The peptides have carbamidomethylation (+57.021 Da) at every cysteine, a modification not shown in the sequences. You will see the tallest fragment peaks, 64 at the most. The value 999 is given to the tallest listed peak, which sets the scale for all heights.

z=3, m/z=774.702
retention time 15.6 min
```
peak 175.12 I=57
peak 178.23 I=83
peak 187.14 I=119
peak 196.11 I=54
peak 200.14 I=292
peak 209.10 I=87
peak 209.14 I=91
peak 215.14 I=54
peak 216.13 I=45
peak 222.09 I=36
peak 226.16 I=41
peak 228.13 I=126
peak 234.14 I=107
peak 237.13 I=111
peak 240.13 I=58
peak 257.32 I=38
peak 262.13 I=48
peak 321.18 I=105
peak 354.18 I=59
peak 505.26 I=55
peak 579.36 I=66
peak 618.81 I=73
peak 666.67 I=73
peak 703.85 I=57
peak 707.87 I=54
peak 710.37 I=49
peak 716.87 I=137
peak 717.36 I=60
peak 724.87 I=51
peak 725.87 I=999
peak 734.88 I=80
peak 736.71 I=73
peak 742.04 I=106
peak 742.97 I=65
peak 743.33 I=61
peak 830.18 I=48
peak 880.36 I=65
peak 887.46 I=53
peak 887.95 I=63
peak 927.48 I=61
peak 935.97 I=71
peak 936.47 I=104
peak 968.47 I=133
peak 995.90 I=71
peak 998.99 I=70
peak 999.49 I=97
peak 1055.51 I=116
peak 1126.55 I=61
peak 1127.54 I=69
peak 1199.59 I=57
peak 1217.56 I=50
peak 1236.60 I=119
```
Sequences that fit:
1) NLGS[+79.9663]PPKSPTHASPQHTQTEK - 0.85
2) anything else - 0.15
Modifications: phosphorylation on S4
Molecular formula: C95H153N30O36P
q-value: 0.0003
Source protein: Bridge-like lipid transfer protein family member 3B (Bltp3b, A2RSJ4)
Residues: 411-431
Taxon: Mus musculus
Neutral mass: 2321.084 Da
Order not fixed by the main ion series: N1-L2, G3-S4, P6-H11, P14-T17, Q18-K21
Ions assigned:
200.14 → a2
968.47 → y8
228.13 → b2
1055.51 → y9
742.04 → prec-H3PO4³⁺
936.47 → y17²⁺ 13C
999.49 → y19-H3PO4²⁺ 13C
935.97 → y17²⁺
998.99 → y19-H3PO4²⁺
927.48 → y17-NH3²⁺
1126.55 → y10
354.18 → b4-H3PO4
505.26 → y4
887.46 → y16²⁺

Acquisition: Organism(s): Mus musculus. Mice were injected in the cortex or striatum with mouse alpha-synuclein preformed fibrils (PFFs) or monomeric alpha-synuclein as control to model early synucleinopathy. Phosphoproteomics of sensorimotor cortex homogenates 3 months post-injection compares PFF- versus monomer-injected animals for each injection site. Sample details: strain: C57; material: sensorimotor cortex homogenate; treatment: monomeric alpha-synuclein (control); time: 3 months post-injection; extract: phosphopeptide enrichment (PolyMAC). Proteolysis was carried out with trypsin. Mass spectrometer: Orbitrap Fusion Lumos. Fragmentation method: HCD.